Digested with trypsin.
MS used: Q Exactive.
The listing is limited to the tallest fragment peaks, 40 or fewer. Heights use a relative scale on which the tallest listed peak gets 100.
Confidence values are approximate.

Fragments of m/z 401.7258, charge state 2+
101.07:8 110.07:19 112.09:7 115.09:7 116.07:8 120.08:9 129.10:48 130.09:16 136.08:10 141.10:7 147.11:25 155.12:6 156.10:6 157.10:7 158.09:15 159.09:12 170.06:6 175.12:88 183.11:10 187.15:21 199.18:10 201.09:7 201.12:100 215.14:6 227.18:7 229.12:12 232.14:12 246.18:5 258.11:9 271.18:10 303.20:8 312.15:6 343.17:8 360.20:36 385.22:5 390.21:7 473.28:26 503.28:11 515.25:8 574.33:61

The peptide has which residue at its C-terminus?
R (arginine).

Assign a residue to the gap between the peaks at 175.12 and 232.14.
The gap is 57.02, which matches glycine (G), residue mass 57.02.

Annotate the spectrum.
mz,ion
175.12,y1 +R
232.14,y2 +G
360.20,y3 +Q
473.28,y4 +I
574.33,y5 +T
229.12,b2 +DL
158.09,y1-NH3
312.15,b3-H2O
201.12,a2
187.15,internal-LT-CO
215.14,internal-LT
101.07,immonium Q
112.09,immonium R-NH3

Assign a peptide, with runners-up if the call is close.
DLTIQGR
Confidence in the match: confident
Alternatives: none

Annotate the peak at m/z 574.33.
m/z 574.33, ion y5, the last 5 residues (TIQGR), charge 1+.